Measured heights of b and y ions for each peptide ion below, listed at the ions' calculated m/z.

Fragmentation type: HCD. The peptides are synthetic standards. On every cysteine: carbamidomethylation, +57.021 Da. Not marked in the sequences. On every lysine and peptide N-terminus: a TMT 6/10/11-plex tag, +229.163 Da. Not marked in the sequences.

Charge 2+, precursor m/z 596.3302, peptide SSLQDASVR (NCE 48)
175.119 999 y_1
274.187 110 y_2
317.202 240 b_1
361.219 90 y_3
404.234 480 b_2
432.257 929 y_4
517.318 370 b_3
547.283 60 y_5
645.377 130 b_4
675.342 40 y_6
760.404 450 b_5
788.426 30 y_7
831.441 90 b_6
875.458 30 y_8
918.473 40 b_7

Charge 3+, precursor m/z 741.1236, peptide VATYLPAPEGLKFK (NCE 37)
329.239 480 b_1
376.276 380 y_1
400.276 320 b_2
440.805 100 y_3 2+
497.347 60 y_4 2+
501.323 420 b_3
523.344 240 y_2
525.857 440 y_5 2+
590.379 10 y_6 2+
638.905 999 y_7 2+
664.387 809 b_4
674.424 100 y_8 2+
722.950 989 y_9 2+
777.471 899 b_5
779.492 240 y_10 2+
850.013 70 b_12 2+
861.024 50 y_11 2+
874.524 50 b_6
880.602 90 y_3
911.548 60 y_12 2+
923.548 50 b_13 2+
945.561 180 b_7
947.066 80 y_13 2+
993.686 30 y_4
1050.708 90 y_5
1171.656 20 b_9
1179.750 30 y_6
1276.803 150 y_7
1347.840 30 y_8
1444.893 150 y_9

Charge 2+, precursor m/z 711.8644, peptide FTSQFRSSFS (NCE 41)
106.050 30 y_1
253.118 280 y_2
377.239 669 b_1
478.286 360 b_2
498.777 280 b_6 2+
542.293 40 b_7 2+
565.318 490 b_3
583.283 100 y_5
585.809 140 b_8 2+
659.343 100 b_9 2+
693.377 999 b_4
730.352 100 y_6
840.445 330 b_5
945.442 140 y_8
1046.490 250 y_9

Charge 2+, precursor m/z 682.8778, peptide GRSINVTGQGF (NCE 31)
166.086 130 y_1
223.108 120 y_2
351.166 40 y_3
379.230 100 b_5 2+
408.188 20 y_4
428.764 120 b_6 2+
443.293 40 b_2
479.288 210 b_7 2+
507.798 220 b_8 2+
509.235 50 y_5
530.325 20 b_3
571.828 999 b_9 2+
600.338 579 b_10 2+
643.409 40 b_4
757.452 110 b_5
856.520 130 b_6
957.568 150 b_7
1014.589 210 b_8
1142.648 100 b_9
1199.669 30 b_10

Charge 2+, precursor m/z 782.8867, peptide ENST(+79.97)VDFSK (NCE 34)
359.213 200 b_1
376.276 230 y_1
463.308 120 y_2
473.256 140 b_2
560.288 80 b_3
610.376 470 y_3
725.403 999 y_4
824.472 240 y_5
955.397 50 b_6

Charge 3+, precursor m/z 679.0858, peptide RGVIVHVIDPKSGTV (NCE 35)
110.071 190 imm(H)
328.226 20 b_4 2+
377.760 100 b_5 2+
409.253 20 y_6 2+
446.290 999 b_6 2+
495.824 330 b_7 2+
542.361 20 b_3
552.366 90 b_8 2+
609.880 310 b_9 2+
641.372 30 y_10 2+
655.445 50 b_4
720.445 20 y_5
754.514 190 b_5
817.498 519 y_6
891.573 60 b_6
932.525 130 y_7
1045.609 110 y_8
1144.677 40 y_9
1218.752 30 b_9

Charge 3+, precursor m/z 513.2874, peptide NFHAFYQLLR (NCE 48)
175.119 309 y_1
288.203 59 y_2
314.674 294 b_3 2+
344.213 999 b_1
350.192 118 b_4 2+
401.287 59 y_3
423.727 15 b_5 2+
491.282 955 b_2
529.346 73 y_4
628.340 88 b_3
692.409 118 y_5
699.378 29 b_4
839.477 73 y_6
910.515 59 y_7

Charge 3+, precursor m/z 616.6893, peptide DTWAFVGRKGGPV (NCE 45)
118.086 20 y_1
215.139 509 y_2
272.160 50 y_3
345.197 839 b_1
446.245 619 b_2
450.285 40 y_7 2+
499.819 30 y_8 2+
573.353 50 y_9 2+
581.814 50 b_8 2+
608.872 90 y_10 2+
632.324 579 b_3
686.440 210 y_5
701.911 60 y_11 2+
703.361 999 b_4
752.435 150 y_12 2+
850.430 350 b_5
899.562 110 y_7
949.498 90 b_6
998.631 70 y_8
1216.736 80 y_10